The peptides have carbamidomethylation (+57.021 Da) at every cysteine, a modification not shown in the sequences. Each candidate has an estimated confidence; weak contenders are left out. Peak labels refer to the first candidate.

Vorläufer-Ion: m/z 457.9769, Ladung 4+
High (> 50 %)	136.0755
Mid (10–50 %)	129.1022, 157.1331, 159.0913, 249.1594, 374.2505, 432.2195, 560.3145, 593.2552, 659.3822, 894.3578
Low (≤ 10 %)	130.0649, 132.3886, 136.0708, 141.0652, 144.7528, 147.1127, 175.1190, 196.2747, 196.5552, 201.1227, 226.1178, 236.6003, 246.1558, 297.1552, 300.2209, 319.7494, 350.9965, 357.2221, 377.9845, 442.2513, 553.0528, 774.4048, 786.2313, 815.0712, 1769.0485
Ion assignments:
y1: 147.11
y3: 374.25
y5: 560.31
y6: 659.38
y7: 774.40
y1-H2O: 129.10
y3-NH3: 357.22
a2: 249.16
immonium Y: 136.08
immonium W: 159.09
Candidates, best first: {"YLADKYDWDVGEARK": "highly likely"}
Chemical formula: C83H121N21O26
Error: -0.4 ppm
Matched intensity: 56%
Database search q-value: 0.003
Protein: Elongation factor 2 (EEF2, A0A671UK57)
Taxon: Sparus aurata
Precursor neutral mass: 1827.878 Da
Order taken from the database: Y1-W8, G11-E12, A13-R14

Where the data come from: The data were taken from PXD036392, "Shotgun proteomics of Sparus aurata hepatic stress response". This sample is of Sparus aurata origin. Conditions of this sample: material: liver; trial: net handling; time: 45 days. Enzyme used for proteolysis: trypsin. Spectra from Q Exactive.